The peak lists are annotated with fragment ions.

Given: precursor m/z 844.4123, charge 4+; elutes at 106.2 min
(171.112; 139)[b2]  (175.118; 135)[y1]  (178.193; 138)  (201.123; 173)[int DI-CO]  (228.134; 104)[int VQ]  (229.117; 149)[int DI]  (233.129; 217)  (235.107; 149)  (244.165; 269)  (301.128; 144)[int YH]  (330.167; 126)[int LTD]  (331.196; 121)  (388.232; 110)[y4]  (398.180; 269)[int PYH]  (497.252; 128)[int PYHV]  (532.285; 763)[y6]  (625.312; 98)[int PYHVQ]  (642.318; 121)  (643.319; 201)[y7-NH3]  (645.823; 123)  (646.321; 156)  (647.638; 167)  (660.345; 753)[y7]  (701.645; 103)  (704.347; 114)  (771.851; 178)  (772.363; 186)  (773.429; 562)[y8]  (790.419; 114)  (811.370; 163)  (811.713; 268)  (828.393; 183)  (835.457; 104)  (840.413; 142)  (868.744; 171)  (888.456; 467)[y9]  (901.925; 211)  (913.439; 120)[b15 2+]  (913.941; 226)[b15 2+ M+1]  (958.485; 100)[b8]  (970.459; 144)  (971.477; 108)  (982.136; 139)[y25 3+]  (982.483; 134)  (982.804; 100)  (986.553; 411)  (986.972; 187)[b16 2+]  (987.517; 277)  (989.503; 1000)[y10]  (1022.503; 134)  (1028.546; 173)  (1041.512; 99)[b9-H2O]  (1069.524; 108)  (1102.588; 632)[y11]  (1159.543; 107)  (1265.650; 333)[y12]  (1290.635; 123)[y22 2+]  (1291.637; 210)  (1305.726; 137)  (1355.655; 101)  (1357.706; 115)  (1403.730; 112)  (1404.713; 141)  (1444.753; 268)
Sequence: VAPYHVQYTC[Carbamidomethyl]LHENLFHYLTDIQGSGGVR, 99%
Modifications: carbamidomethylation on C10
Elemental formula: C152H224N42O44S
Precursor mass error: -3.0 ppm

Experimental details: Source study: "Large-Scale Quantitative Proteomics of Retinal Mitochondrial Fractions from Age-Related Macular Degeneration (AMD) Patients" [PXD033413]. Taxon: Homo sapiens. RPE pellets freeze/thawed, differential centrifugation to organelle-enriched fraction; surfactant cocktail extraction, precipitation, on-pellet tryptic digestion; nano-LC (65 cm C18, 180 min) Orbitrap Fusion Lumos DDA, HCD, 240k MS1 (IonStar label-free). Sample details: material: retinal pigment epithelium, organelle-enriched fraction; clinical group: early AMD (Minnesota Grading System stage 2). Protein digestion was performed with trypsin. Instrument used: Orbitrap Fusion Lumos.